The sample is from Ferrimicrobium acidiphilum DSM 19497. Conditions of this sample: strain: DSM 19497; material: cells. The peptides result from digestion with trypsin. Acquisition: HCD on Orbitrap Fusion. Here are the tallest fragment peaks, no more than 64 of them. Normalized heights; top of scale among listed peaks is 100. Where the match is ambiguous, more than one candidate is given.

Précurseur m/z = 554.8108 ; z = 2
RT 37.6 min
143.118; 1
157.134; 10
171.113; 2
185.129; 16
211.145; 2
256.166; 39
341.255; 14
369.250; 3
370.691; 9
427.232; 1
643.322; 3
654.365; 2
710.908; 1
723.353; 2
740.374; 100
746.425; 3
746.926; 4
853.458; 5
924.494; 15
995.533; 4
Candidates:
#1 LAAIPSYFAR [0.99]
Mass error: -0.6 ppm | Share of listed intensity explained: 94% | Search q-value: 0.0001 | Protein match: Uncharacterized protein (FEAC_07270, A0A0D8FYP2) | Position in protein: 23-32 | Organism: Ferrimicrobium acidiphilum | Neutral mass: 1107.607 Da
Peak annotations:
mz,ion
157.134,a2
185.129,b2
211.145,internal IP
256.166,b3
341.255,a4
369.250,b4
370.691,y6^2
427.232,y7^2
643.322,y5
723.353,y6-NH3
740.374,y6
853.458,y7
924.494,y8
995.533,y9